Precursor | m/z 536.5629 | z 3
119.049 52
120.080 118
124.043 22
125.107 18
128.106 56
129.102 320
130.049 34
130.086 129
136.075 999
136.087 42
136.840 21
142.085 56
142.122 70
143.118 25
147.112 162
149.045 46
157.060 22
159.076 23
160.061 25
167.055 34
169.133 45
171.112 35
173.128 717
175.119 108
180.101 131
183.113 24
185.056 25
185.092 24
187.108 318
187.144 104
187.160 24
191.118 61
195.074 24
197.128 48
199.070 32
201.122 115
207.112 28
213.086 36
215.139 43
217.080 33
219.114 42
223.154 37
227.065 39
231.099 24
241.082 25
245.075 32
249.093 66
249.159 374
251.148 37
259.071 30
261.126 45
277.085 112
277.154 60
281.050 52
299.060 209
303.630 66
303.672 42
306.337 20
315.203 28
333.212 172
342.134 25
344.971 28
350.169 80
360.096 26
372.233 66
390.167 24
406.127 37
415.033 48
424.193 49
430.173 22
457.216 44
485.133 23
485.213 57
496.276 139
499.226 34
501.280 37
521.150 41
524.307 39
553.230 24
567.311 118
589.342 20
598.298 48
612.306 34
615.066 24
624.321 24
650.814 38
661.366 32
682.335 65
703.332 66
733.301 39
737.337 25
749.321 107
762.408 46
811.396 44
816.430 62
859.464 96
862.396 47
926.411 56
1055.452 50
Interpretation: YLM(ox)EEDEDAYK(cm)K, probability 75%; else something unlisted, probability 25%
Observed mass: 1606.667 Da
Peak annotations: {"y1": 147.112, "y2": 333.212, "y3": 496.276, "y4": 567.311, "y5": 682.335, "y6": 811.396, "y7": 926.411, "y8": 1055.452, "b2": 277.154, "b3": 424.193, "b4": 553.230, "y1-H2O": 129.102, "y1-NH3": 130.086, "y2-H2O": 315.203, "b6-CH4SO": 733.301, "a2": 249.159, "internal LM(ox)E": 390.167, "internal M(ox)EE": 406.127, "internal M(ox)EED": 521.150, "immonium Y": 136.075}

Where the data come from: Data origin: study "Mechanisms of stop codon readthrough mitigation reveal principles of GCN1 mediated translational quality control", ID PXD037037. Organisms in this study: Caenorhabditis elegans and Homo sapiens. Cleaved with trypsin. Setup: Q Exactive HF, HCD.